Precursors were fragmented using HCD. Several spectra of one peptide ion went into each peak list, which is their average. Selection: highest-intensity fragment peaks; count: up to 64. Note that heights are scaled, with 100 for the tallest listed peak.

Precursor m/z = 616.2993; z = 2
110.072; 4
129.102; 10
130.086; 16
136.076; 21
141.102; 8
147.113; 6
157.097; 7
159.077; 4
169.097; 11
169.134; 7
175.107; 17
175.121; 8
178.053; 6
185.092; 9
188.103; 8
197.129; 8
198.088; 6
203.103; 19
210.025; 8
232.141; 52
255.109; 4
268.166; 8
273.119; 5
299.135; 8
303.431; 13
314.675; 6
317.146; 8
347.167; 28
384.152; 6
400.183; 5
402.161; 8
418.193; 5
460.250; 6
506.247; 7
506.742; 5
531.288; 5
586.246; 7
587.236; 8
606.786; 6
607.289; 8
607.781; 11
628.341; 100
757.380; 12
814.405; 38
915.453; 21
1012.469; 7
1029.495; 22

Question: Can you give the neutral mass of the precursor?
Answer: Using (m/z − 1.00728) × 2, the mass is 1230.584 Da.

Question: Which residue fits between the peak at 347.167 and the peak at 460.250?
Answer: Gap 113.083: leucine or isoleucine (L/I), residue mass 113.084.

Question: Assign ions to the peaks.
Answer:
628.34,y6
232.14,y2
814.41,y8
347.17,y3
1029.50,y10
915.45,y9
203.10,b2
175.11,a2
757.38,y7
169.10,int(PA)
607.78,parent-NH3^2
185.09,b2-H2O
607.29,parent-H2O^2
317.15,b3
141.10,int(PA-CO)
402.16,int(NTGE)
175.12,y1
299.14,b3-H2O
587.24,b6-NH3
586.25,b6-H2O
506.25,y10-H2O^2
1012.47,y10-NH3
314.68,y6^2
460.25,y4
418.19,b4
531.29,y5
273.12,int(NTG)
400.18,b4-H2O
506.74,y10-NH3^2
159.08,int(TG)
255.11,int(NTG-H2O)

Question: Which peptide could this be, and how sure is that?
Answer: TTNTGEPAIN[Deamidated]GR
Probability correct: 99%

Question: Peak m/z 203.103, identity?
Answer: The signal at m/z 203.103 corresponds to b2, namely the first 2 residues (TT), charge 1+.

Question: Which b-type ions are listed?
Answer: b2, b3 and b4.

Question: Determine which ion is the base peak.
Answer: At m/z 628.341: y6, corresponding to the last 6 residues (PAINGR), charge 1+.